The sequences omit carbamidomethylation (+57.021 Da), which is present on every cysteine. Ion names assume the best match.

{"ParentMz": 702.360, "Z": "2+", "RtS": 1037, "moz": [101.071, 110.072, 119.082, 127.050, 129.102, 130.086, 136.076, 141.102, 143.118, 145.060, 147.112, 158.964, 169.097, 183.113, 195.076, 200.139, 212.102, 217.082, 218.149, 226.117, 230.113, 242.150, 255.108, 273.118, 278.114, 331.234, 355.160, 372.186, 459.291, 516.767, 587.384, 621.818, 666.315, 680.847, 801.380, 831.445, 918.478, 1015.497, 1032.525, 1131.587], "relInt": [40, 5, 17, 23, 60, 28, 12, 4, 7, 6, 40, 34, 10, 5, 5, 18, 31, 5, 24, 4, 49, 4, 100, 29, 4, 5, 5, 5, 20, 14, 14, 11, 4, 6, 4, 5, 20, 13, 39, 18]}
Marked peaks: y1 +K = 147.112 | y2 +A = 218.149 | y3 +L = 331.234 | y5 +GA = 459.291 | y6 +K = 587.384 | y8 +ED = 831.445 | y9 +S = 918.478 | y10 +N = 1032.525 | y10 2+ = 516.767 | y11 +V = 1131.587 | b1 +(+43.01)-T = 145.060 | b2 +Q = 273.118 | b3 +V = 372.186 | y1-H2O = 129.102 | y1-NH3 = 130.086 | y2-H2O = 200.139 | y10-NH3 = 1015.497 | y12-NH3 2+ = 621.818 | b2-H2O = 255.108 | b3-NH3 = 355.160 | internal SE = 217.082 | internal GAL = 242.150 | imm(Q) = 101.071
Interpretation: (+43.01)-TQVNSEDKGALAK
Confidence in the match: 99%
Mods: carbamylation on the N-terminus
Monoisotopic mass: 1402.7052 Da
Backbone bonds with an ion: 10 of 12
Protein's organism: Homo sapiens
Observed mass: 1402.705 Da
Order taken from the database: E6-D7, G9-A10

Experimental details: The specimen is from Homo sapiens. Conditions of this sample: material: lung tissue; clinical group: lung squamous cell carcinoma tumor; method: label-free LC-MS/MS, Q Exactive, basic reversed-phase fractionation; fraction: bRPLC fraction 09. Precursors were fragmented using HCD.